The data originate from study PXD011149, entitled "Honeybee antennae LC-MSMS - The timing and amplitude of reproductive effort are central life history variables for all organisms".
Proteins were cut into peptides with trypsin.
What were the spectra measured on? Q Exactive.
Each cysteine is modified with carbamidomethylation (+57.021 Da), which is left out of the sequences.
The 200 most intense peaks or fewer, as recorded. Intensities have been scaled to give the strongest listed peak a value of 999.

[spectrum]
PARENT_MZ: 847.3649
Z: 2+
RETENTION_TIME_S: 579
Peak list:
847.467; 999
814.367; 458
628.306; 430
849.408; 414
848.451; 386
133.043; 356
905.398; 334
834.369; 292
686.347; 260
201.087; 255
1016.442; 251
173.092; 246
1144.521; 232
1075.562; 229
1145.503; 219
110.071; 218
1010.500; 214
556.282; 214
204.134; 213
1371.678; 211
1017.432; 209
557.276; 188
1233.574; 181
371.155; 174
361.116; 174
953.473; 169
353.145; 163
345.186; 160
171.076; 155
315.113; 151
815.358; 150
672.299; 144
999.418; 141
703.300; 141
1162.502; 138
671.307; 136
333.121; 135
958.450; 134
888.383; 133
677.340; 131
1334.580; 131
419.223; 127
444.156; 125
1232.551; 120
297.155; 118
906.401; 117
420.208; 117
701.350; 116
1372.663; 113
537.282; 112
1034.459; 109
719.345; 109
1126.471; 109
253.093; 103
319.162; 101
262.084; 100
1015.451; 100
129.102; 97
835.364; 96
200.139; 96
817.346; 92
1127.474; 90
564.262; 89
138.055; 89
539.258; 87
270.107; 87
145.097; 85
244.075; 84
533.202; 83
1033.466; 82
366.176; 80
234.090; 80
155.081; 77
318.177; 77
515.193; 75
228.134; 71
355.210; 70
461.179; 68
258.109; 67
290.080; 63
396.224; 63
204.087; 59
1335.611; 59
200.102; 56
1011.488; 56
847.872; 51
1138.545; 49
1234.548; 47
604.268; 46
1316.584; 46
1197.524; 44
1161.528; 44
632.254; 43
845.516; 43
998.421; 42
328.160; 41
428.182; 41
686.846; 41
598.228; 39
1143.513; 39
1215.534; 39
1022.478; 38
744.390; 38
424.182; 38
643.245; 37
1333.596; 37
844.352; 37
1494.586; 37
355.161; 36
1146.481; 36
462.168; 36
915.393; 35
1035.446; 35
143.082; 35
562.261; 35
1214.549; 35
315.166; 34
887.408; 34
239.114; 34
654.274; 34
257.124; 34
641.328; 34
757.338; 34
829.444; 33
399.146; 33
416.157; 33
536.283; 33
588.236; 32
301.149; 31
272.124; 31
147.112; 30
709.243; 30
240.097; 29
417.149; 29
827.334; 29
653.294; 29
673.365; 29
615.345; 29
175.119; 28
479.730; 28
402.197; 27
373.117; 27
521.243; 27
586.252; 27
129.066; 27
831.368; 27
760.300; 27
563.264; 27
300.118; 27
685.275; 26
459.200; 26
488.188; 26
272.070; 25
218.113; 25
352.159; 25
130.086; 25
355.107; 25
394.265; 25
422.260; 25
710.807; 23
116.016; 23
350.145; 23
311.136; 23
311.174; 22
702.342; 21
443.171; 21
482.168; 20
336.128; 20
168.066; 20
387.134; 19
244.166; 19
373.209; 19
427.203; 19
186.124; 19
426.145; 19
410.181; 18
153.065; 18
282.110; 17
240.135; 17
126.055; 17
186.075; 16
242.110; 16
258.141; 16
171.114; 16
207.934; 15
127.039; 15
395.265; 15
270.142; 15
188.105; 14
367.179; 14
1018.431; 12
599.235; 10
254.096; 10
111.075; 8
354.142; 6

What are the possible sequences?
1. AECTAQQAYDHTNGK	secure

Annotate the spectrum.
147.11 y1; 204.13 y2; 318.18 y3; 419.22 y4; 556.28 y5; 671.31 y6; 834.37 y7; 905.40 y8; 1033.47 y9; 1161.53 y10; 1232.55 y11; 1333.60 y12; 201.09 b2; 361.12 b3; 462.17 b4; 533.20 b5; 129.10 y1-H2O; 130.09 y1-NH3; 186.12 y2-H2O; 301.15 y3-NH3; 402.20 y4-NH3; 539.26 y5-NH3; 653.29 y6-H2O; 654.27 y6-NH3; 817.35 y7-NH3; 887.41 y8-H2O; 888.38 y8-NH3; 1015.45 y9-H2O; 1016.44 y9-NH3; 1143.51 y10-H2O; 1214.55 y11-H2O; 1215.53 y11-NH3; 1316.58 y12-NH3; 444.16 b4-H2O; 515.19 b5-H2O; 643.25 b6-H2O; 173.09 a2; 333.12 a3; 328.16 int(AQQ); 416.16 int(YDH); 461.18 int(CTAQ); 110.07 immonium H; 133.04 immonium C(cam); 111.08 immonium H M+1; 906.40 y8 M+1